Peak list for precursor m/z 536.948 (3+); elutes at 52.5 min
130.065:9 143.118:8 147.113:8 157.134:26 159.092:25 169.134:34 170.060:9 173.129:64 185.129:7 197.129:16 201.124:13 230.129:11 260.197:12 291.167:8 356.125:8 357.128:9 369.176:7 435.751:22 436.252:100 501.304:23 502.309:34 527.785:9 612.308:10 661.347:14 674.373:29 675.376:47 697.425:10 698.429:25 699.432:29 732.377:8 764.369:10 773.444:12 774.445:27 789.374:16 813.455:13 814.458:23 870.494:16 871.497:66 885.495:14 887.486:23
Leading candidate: AIGDHGVNIAAMQVGR
How sure: more likely than not
Observed mass: 1607.822 Da
Marked peaks:
a2 157.134
y6 661.347
b8 764.369
y7 732.377
b2 185.129

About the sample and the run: In terms of species, the sample is from Moorella thermoacetica ATCC 39073. Sample details: strain: ATCC 39073. The digest was prepared with trypsin. Peptides were fragmented with HCD and the spectra were recorded on Orbitrap Fusion Lumos.